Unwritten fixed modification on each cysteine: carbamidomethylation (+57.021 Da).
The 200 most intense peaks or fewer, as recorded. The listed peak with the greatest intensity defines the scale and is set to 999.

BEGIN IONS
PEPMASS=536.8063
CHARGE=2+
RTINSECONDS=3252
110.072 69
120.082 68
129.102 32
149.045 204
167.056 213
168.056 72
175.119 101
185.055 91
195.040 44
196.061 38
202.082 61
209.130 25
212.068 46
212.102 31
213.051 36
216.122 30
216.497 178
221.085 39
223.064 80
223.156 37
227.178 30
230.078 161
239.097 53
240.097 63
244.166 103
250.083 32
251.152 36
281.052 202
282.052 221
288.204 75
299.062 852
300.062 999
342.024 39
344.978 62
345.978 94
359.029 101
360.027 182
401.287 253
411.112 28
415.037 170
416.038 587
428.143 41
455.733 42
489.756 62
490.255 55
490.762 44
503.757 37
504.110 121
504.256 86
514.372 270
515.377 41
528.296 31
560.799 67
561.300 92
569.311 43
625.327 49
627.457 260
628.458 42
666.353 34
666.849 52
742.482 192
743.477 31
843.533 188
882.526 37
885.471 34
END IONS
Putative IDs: {"DNTDLIILR": "99%"}
Modifications: none; Molecular formula: C46H81N13O16; Share of listed intensity explained: 23%; Bond coverage: 7 of 8; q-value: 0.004; Observed mass: 1071.598 Da; Cleavage: one end was not made by the enzyme; Residues whose order the peaks leave open: D1-N2
Annotation:
y1: 175.119
a2: 202.082
b2-18: 212.068
b2-17: 213.051
b2: 230.078
y2: 288.204
y3: 401.287
b4-18: 428.143
y4: 514.372
y4 M+1: 515.377
precursor-17^2+: 528.296
y5: 627.457
y5 M+1: 628.458
y6: 742.482
y7: 843.533

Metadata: Sampled organism(s): Homo sapiens. Digested with trypsin. Spectra were acquired by HCD fragmentation; the instrument was Q Exactive.